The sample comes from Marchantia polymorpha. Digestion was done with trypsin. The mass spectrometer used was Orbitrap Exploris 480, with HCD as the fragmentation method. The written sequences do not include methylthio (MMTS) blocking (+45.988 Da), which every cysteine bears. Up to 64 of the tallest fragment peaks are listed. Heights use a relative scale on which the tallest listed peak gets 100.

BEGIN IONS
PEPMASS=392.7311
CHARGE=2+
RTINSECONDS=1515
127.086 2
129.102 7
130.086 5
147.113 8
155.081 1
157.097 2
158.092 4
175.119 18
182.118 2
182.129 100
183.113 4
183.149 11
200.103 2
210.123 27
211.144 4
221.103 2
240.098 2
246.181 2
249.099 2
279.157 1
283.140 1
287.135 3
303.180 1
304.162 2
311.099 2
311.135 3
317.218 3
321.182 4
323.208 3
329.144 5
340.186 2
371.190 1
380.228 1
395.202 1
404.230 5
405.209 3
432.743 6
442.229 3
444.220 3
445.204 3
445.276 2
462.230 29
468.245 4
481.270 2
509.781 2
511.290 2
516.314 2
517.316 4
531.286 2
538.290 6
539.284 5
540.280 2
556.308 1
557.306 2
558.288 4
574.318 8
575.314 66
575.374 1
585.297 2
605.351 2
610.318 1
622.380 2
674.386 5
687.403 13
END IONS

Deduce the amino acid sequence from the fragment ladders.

The neutral mass calculated from the precursor m/z 392.7311 and charge 2+ is 783.448 Da.

Series: y; read from: C-terminus; start: water plus a proton (19.018):
y1 147.113: +128.095 = K
y2 246.181: +99.068 = V
y3 317.218: +71.037 = A
y4 445.276: +128.058 = Q
y5 574.318: +129.042 = E
y6 687.403: +113.085 = L/I
Spacing between the final y ion and MH+: 97.05 = P

b series, read from the N-terminus, starting from a proton (1.007):
b2 211.144: +210.137 = a gap that may be L/I + P (this step gives no order)
b3 340.186: +129.042 = E
b4 468.245: +128.059 = Q
b5 539.284: +71.039 = A
Subtract the last b ion from the whole peptide (MH+, less water): 227.16 = a gap that may be K + V (this step gives no order)

Match: PLEQAVK, calculated mass 783.449 Da. The mass differences alone cannot distinguish L from I.

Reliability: high, 99%
Ion assignments: y_1-H2O 129.102; y_1-NH3 130.086; y_1 147.113; a_2 183.149; b_2 211.144; y_2 246.181; y_3 317.218; b_3 340.186; y_4 445.276; b_4 468.245; a_5 511.290; b_5 539.284; y_5-H2O 556.308; y_5 574.318; y_6 687.403